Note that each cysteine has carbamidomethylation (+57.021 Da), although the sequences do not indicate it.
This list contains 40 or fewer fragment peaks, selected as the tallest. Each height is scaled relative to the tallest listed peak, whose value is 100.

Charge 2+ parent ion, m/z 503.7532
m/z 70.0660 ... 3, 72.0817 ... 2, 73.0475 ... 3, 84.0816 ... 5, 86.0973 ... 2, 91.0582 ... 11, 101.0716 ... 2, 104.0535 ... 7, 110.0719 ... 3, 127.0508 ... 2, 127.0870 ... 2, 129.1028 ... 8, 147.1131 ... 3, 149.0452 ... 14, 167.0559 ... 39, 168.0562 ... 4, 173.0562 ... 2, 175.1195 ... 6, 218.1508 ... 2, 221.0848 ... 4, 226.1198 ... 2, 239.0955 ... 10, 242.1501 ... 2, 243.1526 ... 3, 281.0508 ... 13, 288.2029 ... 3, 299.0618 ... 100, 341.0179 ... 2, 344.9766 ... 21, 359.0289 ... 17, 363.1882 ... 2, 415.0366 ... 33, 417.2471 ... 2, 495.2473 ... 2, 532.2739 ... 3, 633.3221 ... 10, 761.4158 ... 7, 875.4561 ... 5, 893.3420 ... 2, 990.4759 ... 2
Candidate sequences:
* MNKTDELR: strong
Precursor mass error: +0.5 ppm; Bonds covered: 7 of 7; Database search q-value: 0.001
Fragment ions: 175.12 y1; 288.20 y2; 417.25 y3; 532.27 y4; 633.32 y5; 761.42 y6; 875.46 y7; 84.08 imm(K-17); 86.10 imm(L/I); 104.05 imm(M)

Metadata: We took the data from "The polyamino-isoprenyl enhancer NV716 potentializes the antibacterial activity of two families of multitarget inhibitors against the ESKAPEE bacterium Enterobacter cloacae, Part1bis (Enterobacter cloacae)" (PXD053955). The sample originates from Enterobacter cloacae. Recorded for this sample: strain: ATCC 23355; material: cell lysate; extract: streptavidin enrichment of click-labelled proteins. For digestion, trypsin was used. What were the spectra measured on? Q Exactive Plus. Peaks come from MaxQuant's processed lists, in which most multiply charged fragments are given as 1+.